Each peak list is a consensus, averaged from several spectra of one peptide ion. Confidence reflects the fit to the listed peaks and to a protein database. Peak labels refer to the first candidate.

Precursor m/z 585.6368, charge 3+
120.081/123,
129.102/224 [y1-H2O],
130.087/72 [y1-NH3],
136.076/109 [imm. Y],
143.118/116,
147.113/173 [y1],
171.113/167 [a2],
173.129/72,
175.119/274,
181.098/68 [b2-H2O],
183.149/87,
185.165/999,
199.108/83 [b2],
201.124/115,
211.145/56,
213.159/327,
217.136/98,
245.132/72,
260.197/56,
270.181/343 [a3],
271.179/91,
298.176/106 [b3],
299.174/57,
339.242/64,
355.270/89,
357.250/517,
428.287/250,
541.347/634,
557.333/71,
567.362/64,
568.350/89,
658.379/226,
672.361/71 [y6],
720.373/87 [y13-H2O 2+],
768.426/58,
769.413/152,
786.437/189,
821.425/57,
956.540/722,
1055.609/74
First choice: PTVVVDYAHTPDALEK
Probability correct: 90%
Other candidates: n/a
Share of listed intensity explained: 21% | Bonds covered: 4 of 15 | Order not shown by the fragments: P1-T2, V4-T10, P11-E15

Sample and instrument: The sample was prepared from Escherichia coli. Fragmentation method: HCD.